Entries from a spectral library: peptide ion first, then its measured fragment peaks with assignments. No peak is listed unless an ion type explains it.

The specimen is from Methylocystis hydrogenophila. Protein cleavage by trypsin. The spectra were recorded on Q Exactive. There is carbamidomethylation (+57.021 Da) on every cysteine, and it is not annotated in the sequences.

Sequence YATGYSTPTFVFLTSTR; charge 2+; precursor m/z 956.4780
136.076 26 Imm-Y
173.092 2 AT internal
175.119 3 y1
207.113 9 a2
235.108 12 b2
304.129 2 TGY-H2O internal
322.139 8 TGY internal
336.155 4 b3
363.199 2 y3
365.182 4 a4
375.167 5 b4-H2O
393.177 7 b4
464.249 6 y4
528.248 10 a5
538.231 5 b5-H2O
556.240 5 b5
577.332 6 y5
584.824 4 y10++
625.263 2 b6-H2O
626.339 2 y11-H2O++
724.400 14 y6
726.303 3 b7-H2O
823.466 9 y7
947.474 2 p-H2O++
970.532 6 y8
1071.589 5 y9
1150.622 2 y10-H2O
1168.636 100 y10
1269.686 24 y11
1338.710 3 y12-H2O
1356.717 47 y12
1519.786 10 y13
1576.800 12 y14
1677.854 4 y15
Match confidence: 99%

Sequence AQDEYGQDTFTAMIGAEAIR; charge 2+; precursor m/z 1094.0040
175.119 20 y1
183.077 12 b2-NH3
200.103 24 b2
244.093 8 QD internal
245.077 13 DE internal
288.204 7 y2
298.103 4 b3-NH3
315.130 26 b3
349.151 7 YGQ internal
359.241 17 y3
373.136 7 QDE internal
408.140 17 DEY internal
416.178 6 a4
426.162 8 b4-H2O
427.145 7 b4-NH3
444.173 27 b4
464.179 8 YGQD internal
465.164 4 DEYG internal
488.281 16 y4
536.198 4 QDEY internal
559.319 11 y5
579.242 12 a5
589.229 4 b5-H2O
607.235 12 b5
616.341 100 y6
664.261 6 b6
729.425 45 y7
792.317 5 b7
860.466 39 y8
907.349 6 b8
931.504 39 y9
1008.399 4 b9
1032.551 59 y10
1085.494 5 p-NH3++
1179.620 41 y11
1238.505 4 b11-H2O
1280.670 50 y12
1377.681 4 y13-H2O
1395.696 64 y13
1506.720 8 y14-NH3
1523.754 21 y14
1562.768 7 y15-H2O
1563.746 9 y15-NH3
1580.774 82 y15
1743.842 28 y16
1872.876 4 y17
1987.907 11 y18
Match confidence: 99%